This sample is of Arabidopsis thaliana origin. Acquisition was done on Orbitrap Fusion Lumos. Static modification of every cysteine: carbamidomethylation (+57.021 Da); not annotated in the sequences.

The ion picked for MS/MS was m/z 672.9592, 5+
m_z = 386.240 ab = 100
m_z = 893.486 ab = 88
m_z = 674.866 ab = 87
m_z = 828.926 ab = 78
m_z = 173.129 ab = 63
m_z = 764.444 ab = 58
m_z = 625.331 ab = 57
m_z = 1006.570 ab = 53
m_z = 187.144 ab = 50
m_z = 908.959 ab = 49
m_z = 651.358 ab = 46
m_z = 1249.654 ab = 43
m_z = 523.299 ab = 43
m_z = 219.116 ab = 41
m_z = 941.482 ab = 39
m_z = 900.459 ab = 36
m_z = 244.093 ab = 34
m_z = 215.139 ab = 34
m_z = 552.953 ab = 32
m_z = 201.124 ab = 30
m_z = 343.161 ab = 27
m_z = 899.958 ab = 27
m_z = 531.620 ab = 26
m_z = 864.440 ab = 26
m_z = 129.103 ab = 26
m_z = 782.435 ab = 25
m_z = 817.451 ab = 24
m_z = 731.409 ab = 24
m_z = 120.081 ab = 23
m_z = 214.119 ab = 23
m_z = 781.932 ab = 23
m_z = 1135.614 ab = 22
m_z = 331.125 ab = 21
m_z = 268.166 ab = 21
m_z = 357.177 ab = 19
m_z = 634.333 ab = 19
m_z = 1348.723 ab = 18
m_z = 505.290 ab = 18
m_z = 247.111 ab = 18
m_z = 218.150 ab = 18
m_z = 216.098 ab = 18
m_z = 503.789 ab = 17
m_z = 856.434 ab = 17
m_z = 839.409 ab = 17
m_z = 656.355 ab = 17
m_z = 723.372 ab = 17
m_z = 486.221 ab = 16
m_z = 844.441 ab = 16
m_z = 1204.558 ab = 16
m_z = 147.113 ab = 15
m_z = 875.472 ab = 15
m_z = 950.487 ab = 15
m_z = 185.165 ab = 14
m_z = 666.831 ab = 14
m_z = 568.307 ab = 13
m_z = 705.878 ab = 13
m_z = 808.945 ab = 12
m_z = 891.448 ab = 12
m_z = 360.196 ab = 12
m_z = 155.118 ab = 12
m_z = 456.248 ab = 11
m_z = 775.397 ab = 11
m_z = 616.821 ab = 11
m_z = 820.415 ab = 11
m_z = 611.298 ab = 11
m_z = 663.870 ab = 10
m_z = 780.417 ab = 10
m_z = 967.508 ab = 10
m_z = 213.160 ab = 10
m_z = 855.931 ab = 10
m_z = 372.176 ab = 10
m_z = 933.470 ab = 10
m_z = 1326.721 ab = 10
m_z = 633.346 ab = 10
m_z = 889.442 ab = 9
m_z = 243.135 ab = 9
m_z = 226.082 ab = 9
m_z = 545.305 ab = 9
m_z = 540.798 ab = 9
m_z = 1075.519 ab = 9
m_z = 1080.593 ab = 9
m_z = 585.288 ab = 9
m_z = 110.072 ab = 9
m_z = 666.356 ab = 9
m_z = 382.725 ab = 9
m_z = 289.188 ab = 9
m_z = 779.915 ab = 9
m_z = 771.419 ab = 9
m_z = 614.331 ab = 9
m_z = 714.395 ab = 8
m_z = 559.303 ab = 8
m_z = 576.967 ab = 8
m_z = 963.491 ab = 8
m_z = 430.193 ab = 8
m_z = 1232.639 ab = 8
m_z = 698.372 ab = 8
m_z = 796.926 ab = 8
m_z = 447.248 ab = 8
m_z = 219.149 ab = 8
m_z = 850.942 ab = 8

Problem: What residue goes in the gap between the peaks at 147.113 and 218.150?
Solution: The gap is 71.037, which matches alanine (A), residue mass 71.037.

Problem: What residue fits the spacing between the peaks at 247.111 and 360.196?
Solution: The gap is 113.085, which matches leucine or isoleucine (L/I), residue mass 113.084.

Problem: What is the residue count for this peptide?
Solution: 30 residues long.

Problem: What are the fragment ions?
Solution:
110.07 → imm(H)
120.08 → imm(F)
129.10 → y1-H2O
147.11 → y1
185.17 → VI-CO internal
187.14 → TI-CO internal
201.12 → y2-NH3
213.16 → VI internal
214.12 → VN internal
215.14 → TI internal
216.10 → TN internal
218.15 → y2
219.12 → a2
226.08 → NE-H2O internal
243.14 → EL internal
244.09 → NE internal
247.11 → b2
289.19 → y3
331.13 → TND internal
343.16 → VNE internal
357.18 → NEL internal
360.20 → b3
372.18 → ELE internal
382.73 → y7^2+
386.24 → y4
430.19 → VTND internal
447.25 → y8^2+
456.25 → IVNE internal
486.22 → NELE internal
503.79 → y9^2+
523.30 → y5
540.80 → b9^2+
545.31 → y15^3+
552.95 → b14^3+
559.30 → y10-H2O^2+
568.31 → y10^2+
611.30 → b5
614.33 → b10^2+
616.82 → y11-NH3^2+
625.33 → y11^2+
634.33 → y6-NH3
651.36 → y6
663.87 → b11^2+
666.36 → y12-NH3^2+
674.87 → y12^2+
705.88 → b12-NH3^2+
714.40 → b12^2+
731.41 → y13^2+
764.44 → y7
771.42 → b13^2+
781.93 → y14^2+
782.44 → y14^2+ isotope
808.95 → y15-NH3^2+
817.45 → y15^2+
820.42 → b14-NH3^2+
828.93 → b14^2+
839.41 → b7
855.93 → b15-NH3^2+
856.43 → b15-NH3^2+ isotope
864.44 → b15^2+
875.47 → y8-H2O
891.45 → b16-NH3^2+
893.49 → y8
899.96 → b16^2+
900.46 → b16^2+ isotope
941.48 → b17-H2O^2+
950.49 → b17^2+
967.51 → b8
1006.57 → y9
1080.59 → b9
1135.61 → y10
1232.64 → y11-NH3
1249.65 → y11
1326.72 → b11
1348.72 → y12

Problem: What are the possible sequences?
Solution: M(ox)VINHLDKLFVTNDAATIVNELEIQHPAAK [high]

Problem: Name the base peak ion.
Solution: mz=386.240; ion=y4; description=the last 4 residues (PAAK), charge 1+

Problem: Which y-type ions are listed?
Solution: y1, y2, y3, y4, y5, y6, y7, y8, y9, y10, y11, y12, y13, y14 and y15.